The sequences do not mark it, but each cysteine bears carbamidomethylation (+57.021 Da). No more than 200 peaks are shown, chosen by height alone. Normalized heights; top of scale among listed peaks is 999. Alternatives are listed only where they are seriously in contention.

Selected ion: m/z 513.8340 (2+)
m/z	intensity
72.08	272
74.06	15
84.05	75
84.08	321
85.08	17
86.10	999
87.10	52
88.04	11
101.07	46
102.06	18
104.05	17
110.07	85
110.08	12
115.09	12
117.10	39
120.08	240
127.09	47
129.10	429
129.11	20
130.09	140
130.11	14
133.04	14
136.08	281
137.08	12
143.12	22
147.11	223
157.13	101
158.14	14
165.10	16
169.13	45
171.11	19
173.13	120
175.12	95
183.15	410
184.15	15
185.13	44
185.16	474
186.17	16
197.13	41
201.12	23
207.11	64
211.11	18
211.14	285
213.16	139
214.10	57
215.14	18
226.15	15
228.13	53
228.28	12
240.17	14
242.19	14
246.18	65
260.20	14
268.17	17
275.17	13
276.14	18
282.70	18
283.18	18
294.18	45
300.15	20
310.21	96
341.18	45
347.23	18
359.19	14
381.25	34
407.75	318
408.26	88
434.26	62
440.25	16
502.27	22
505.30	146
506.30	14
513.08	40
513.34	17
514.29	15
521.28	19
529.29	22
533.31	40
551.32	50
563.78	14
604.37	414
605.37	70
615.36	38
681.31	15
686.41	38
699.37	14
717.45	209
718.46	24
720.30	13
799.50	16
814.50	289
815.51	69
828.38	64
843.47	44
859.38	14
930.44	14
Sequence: IVPLVASTVK, probability 99%
PTMs: none
Formula: C48H87N11O13
Monoisotopic mass: 1025.6485 Da
Precursor error: +4.8 ppm
Share of listed intensity explained: 73%
Protein match: Serine/threonine-protein kinase 11-interacting protein (DPMN_056836, A0A9D4CV64)
Protein's organism: Dreissena polymorpha
Measured neutral mass: 1025.653 Da
Residues the ladder does not order: I1-V2
Fragment assignments: y1 147.11, y2 246.18, y3 347.23, y4 434.26, y5 505.30, y6 604.37, y7 717.45, y8 814.50, y8++ 407.75, b2 213.16, b3 310.21, y1-H2O 129.10, y1-NH3 130.09, a2 185.16, int(VA-CO) 143.12, int(VP-CO) 169.13, int(VA) 171.11, int(TV-CO) 173.13, int(PL-CO) 183.15, int(VP) 197.13, int(TV) 201.12, int(PL) 211.14, int(VAST) 359.19, int(PLVA) 381.25, imm V 72.08, imm T 74.06, imm K-NH3 84.08, imm L/I 86.10, imm K-NH3 isotope 85.08, imm L/I isotope 87.10, y1-H2O isotope 130.11, int(PL-CO) isotope 184.15, a2 isotope 186.17, y8++ isotope 408.26, y5 isotope 506.30, y6 isotope 605.37, y8 isotope 815.51

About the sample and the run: Organism: Dreissena polymorpha. Proteins were subjected to digestion with trypsin. Instrument: Q Exactive.